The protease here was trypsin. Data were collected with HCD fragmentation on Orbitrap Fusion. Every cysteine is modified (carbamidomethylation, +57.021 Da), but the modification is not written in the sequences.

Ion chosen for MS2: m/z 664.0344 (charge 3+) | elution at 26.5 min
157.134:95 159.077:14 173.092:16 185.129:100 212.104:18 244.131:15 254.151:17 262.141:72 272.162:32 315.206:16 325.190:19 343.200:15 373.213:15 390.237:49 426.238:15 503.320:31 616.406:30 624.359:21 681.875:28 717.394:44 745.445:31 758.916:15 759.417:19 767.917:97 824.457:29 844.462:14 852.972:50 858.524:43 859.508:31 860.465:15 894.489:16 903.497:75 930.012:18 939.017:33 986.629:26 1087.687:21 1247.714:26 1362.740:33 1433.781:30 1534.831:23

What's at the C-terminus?
Lysine, written K.

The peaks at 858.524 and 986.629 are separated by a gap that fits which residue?
They sit 128.105 apart, and that matches lysine (K) (residue mass 128.095).

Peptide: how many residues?
The peptide has 18 residues.

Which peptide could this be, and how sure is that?
IATGLTADCTKLELLKDK
Chance of being right: 99%

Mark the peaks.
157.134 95 a2
159.077 14 int TG
173.092 16 int AT
185.129 100 b2
212.104 18 unknown
244.131 15 y2-H2O
254.151 17 int TGL-H2O
262.141 72 y2
272.162 32 int TGL
315.206 16 a4
325.190 19 b4-H2O
343.200 15 b4
373.213 15 y3-NH3
390.237 49 y3
426.238 15 unknown
503.320 31 y4
616.406 30 y5
624.359 21 y10^2
681.875 28 y11^2
717.394 44 y12^2
745.445 31 y6
758.916 15 y13-H2O^2
759.417 19 y13-NH3^2
767.917 97 y13^2
824.457 29 y14^2
844.462 14 y15-NH3^2
852.972 50 y15^2
858.524 43 y7
859.508 31 unknown
860.465 15 unknown
894.489 16 y16-H2O^2
903.497 75 y16^2
930.012 18 y17-H2O^2
939.017 33 y17^2
986.629 26 y8
1087.687 21 y9
1247.714 26 y10
1362.740 33 y11
1433.781 30 y12
1534.831 23 y13